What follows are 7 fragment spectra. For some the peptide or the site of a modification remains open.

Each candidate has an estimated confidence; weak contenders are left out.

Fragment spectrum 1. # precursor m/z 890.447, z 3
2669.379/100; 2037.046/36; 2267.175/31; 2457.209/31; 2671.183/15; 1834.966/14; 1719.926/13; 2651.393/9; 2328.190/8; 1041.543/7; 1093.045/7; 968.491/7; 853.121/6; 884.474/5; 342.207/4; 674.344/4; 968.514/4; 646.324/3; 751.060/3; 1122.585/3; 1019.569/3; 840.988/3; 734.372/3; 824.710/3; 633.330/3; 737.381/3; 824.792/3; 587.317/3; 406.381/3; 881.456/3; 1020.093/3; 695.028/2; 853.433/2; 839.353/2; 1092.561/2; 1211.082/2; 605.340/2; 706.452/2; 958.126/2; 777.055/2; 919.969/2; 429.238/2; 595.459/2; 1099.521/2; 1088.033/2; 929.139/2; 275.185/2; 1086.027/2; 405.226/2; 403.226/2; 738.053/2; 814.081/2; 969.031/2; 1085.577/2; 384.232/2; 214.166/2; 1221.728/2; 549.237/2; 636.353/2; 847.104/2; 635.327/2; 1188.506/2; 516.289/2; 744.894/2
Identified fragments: 342.207 (b3); 429.238 (b4); 605.340 (a6); 633.330 (b6); 636.353 (y5); 646.324 (y11-H2O++); 734.372 (b7); 737.381 (y6); 881.456 (y8); 968.491 (y17++); 1092.561 (y19++); 1719.926 (y15); 1834.966 (y16); 2037.046 (y18); 2328.190 (y21); 2457.209 (y22)
Best match: LVESGFTTDPVTIENK[Carbamidomethyl]GSTPQTYK
How sure: 0.25
Runners-up: LVESGFTTDPVTIE[Carbamidomethyl]NKGSTPQTYK, probability 0.10
The peaks do not settle the modification site.
Neutral mass: 2668.319 Da

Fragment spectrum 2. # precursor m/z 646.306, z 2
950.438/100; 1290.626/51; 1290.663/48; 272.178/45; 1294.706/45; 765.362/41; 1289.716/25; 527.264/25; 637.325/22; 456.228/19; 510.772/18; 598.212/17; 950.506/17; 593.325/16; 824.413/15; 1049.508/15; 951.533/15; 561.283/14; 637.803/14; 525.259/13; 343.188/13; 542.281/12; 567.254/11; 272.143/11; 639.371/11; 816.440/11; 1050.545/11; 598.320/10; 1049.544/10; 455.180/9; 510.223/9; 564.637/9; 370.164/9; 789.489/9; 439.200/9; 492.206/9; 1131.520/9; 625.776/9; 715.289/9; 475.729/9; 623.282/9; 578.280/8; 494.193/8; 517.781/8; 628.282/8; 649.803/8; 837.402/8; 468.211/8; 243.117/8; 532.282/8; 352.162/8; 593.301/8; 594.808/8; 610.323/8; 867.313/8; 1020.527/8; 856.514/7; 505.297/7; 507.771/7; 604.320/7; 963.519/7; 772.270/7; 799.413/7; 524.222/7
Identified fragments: 243.117 (b2); 272.178 (y2); 439.200 (b4-NH3); 456.228 (b4); 475.729 (y9++); 510.223 (b5-NH3); 525.259 (y10++); 527.264 (b5); 567.254 (b6-NH3); 637.803 (parent-NH3++); 765.362 (y7); 950.438 (y9); 1049.508 (y10)
Best match: [Carbamidomethyl]-NAVNAGFSSDPR
How sure: 0.30
Runners-up: -
Neutral mass: 1290.597 Da

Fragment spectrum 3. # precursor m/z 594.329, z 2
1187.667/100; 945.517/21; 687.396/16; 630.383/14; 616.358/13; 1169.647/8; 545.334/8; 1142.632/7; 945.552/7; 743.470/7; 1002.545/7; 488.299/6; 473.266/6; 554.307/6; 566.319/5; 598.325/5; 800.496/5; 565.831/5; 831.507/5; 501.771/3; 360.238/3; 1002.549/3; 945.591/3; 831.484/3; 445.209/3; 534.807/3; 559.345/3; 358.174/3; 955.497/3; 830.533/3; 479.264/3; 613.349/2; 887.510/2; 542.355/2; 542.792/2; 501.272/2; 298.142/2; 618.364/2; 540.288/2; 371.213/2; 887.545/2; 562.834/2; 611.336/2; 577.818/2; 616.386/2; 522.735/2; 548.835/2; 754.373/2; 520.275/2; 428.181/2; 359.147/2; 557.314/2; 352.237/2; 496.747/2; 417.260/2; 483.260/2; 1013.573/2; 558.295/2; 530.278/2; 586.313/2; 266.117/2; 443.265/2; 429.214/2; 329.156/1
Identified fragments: 358.174 (b3); 360.238 (y3); 428.181 (b4-NH3); 445.209 (b4); 473.266 (y9++); 488.299 (y4); 540.288 (b5-H2O); 557.314 (y10-NH3++); 558.295 (b5); 559.345 (y5); 565.831 (y10++); 613.349 (y6-NH3); 630.383 (y6); 743.470 (y7); 945.517 (y9); 1187.667 (parent)
Best match: GK[Carbamidomethyl]DSLAAQGKR
How sure: 0.40
Runners-up: [Carbamidomethyl]-GKDSLAAQGKR, probability 0.25
The peaks do not settle the modification site.
Neutral mass: 1186.643 Da

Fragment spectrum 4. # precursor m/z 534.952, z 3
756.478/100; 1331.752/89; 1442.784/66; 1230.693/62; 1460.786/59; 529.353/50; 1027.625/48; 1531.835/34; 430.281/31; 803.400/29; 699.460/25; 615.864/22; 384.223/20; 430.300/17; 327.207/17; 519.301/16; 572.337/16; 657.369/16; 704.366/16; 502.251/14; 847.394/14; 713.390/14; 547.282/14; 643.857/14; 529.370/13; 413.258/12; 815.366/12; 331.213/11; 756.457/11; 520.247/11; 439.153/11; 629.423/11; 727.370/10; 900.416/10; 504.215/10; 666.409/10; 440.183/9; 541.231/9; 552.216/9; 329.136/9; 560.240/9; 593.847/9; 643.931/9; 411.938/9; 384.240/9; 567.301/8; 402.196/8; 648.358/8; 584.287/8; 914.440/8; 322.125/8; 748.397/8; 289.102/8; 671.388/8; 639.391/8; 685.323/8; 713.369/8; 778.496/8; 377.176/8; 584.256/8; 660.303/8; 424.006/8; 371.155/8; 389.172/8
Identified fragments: 327.207 (int(GAVV)); 331.213 (y3); 389.172 (int(AETS)); 413.258 (y4-NH3); 430.281 (y4); 529.353 (y5); 572.337 (y11++); 657.369 (y13-H2O++); 699.460 (y7); 756.478 (y8); 847.394 (b8); 1230.693 (y12); 1331.752 (y13); 1442.784 (y14-H2O); 1460.786 (y14); 1531.835 (y15)
Best match: AAETSDSK[Carbamidomethyl]GAVVVGVR
How sure: 0.55
Runners-up: AAETSD[Carbamidomethyl]SKGAVVVGVR, probability 0.15
The peaks do not settle the modification site.
Neutral mass: 1601.834 Da

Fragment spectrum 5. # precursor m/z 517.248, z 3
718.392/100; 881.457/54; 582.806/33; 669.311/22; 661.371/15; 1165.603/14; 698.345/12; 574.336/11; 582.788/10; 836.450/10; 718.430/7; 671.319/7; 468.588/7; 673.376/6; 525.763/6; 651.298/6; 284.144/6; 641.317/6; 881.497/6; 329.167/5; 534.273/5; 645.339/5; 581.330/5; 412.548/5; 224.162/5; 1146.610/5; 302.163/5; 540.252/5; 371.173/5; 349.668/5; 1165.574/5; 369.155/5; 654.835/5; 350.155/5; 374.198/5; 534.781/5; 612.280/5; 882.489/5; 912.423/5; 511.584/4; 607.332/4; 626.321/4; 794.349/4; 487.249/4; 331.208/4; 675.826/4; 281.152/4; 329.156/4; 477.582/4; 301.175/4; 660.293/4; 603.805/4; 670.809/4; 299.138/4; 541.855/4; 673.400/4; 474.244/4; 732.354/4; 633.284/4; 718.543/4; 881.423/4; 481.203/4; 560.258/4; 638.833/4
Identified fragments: 284.144 (int(PW)); 299.138 (b4); 350.155 (int(WY)); 371.173 (int(SPW)); 511.584 (parent-NH3+++); 525.763 (y8-NH3++); 534.273 (y8++); 574.336 (y4); 582.806 (y9++); 612.280 (int(PSGSPW)); 626.321 (y10++); 651.298 (b7-H2O); 654.835 (y11++); 661.371 (y5); 669.311 (b7); 698.345 (y12++); 718.392 (y6); 881.457 (y7)
Best match: GPSGSPWYGSD[Carbamidomethyl]RVK
How sure: 0.55
Runners-up: GPSGSPWYGSDRVK[Carbamidomethyl], probability 0.15
The peaks do not settle the modification site.
Neutral mass: 1548.722 Da

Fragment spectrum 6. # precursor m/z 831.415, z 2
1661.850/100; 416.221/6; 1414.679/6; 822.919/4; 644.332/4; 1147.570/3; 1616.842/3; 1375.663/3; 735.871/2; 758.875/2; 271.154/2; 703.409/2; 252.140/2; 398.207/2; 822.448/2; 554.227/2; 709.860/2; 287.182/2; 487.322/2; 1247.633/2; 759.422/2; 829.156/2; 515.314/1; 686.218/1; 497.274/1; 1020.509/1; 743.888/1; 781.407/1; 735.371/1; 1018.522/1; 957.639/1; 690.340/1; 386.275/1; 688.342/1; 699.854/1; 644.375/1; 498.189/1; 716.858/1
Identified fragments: 398.207 (b3-H2O); 416.221 (b3); 497.274 (b4-H2O); 644.332 (b5); 688.342 (y12++); 703.409 (y6); 822.919 (parent-NH3++); 1018.522 (y9); 1147.570 (y10); 1375.663 (y12); 1661.850 (parent)
Best match: TK[Carbamidomethyl]EVEGEEAEEKVK
How sure: 0.25
Runners-up: [Carbamidomethyl]-TKEVEGEEAEEKVK, probability 0.10
The peaks do not settle the modification site.
Neutral mass: 1660.815 Da

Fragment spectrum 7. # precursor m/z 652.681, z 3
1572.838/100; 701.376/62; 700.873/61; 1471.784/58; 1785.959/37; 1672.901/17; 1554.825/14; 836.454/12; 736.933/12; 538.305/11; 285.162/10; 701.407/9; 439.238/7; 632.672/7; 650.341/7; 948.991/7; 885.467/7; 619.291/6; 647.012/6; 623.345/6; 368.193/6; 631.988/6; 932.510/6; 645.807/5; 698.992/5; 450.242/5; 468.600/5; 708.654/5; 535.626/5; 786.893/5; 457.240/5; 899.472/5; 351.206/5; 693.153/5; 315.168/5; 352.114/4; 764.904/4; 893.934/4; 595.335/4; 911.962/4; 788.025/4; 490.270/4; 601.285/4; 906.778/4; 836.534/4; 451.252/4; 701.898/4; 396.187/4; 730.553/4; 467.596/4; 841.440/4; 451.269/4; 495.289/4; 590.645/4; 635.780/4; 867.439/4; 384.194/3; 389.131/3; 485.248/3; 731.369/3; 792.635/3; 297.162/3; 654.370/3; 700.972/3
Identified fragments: 285.162 (b3); 538.305 (b6-H2O); 595.335 (y10++); 601.285 (y5-H2O); 619.291 (y5); 647.012 (parent-NH3+++); 700.873 (y13++); 701.376 (y13++ 13C); 836.454 (y16++); 932.510 (y7); 1471.784 (y14); 1554.825 (y15-H2O); 1572.838 (y15); 1785.959 (y17)
Best match: AVNVTAPGGGSLK[Carbamidomethyl]KENNSR
How sure: 0.20
Runners-up: AVNVTAPGGGSLKK[Carbamidomethyl]ENNSR, probability 0.20
The peaks do not settle the modification site.
Neutral mass: 1955.021 Da

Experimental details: The sample under study is from Arabidopsis thaliana. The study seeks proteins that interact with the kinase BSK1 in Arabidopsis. The sample: material: seedlings; time: 10 days; extract: anti-GFP immunoprecipitation. Proteins were subjected to digestion with trypsin. Data were collected with CID fragmentation on timsTOF Pro.